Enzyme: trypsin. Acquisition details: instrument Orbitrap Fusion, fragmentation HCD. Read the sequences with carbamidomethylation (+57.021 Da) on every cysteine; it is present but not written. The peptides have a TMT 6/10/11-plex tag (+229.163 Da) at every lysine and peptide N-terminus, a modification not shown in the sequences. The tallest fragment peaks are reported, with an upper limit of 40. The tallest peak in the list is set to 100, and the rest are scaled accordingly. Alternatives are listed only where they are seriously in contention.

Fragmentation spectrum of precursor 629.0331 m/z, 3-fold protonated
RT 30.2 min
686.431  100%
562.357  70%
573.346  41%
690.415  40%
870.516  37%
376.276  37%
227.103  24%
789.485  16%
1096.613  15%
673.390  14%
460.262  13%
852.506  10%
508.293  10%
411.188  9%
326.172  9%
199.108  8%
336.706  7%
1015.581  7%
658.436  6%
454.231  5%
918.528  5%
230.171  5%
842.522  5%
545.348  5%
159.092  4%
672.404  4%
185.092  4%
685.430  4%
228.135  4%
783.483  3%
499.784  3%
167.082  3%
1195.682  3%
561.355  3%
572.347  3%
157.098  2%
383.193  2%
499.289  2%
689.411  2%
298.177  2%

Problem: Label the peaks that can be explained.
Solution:
mz,ion
686.431,b4
562.357,y2
573.346,b3
690.415,y3
870.516,b6
376.276,y1
227.103,PE internal
789.485,y4
1096.613,b8
673.390,y3-NH3
460.262,b2
852.506,b6-H2O
508.293,y6(2+)
411.188,PSPE internal
326.172,PEV internal
199.108,PE-CO internal
1015.581,y6
658.436,a4
454.231,PEVQ internal
918.528,y5
230.171,whole tag
842.522,a6
545.348,a3
159.092,immonium W
672.404,y3-H2O
185.092,PS internal
228.135,VQ internal
783.483,b5
499.784,y6-NH3(2+)
167.082,PS-H2O internal
1195.682,b9
157.098,PS-CO internal
499.289,y6-H2O(2+)
298.177,LPS internal

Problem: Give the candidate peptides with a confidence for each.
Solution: TELLPSPEVQWK [firm]

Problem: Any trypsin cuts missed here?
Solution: Missed cleavages: none.

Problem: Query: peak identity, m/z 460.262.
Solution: Ion b2 is the peak at m/z 460.262: the first 2 residues (TE), charge 1+.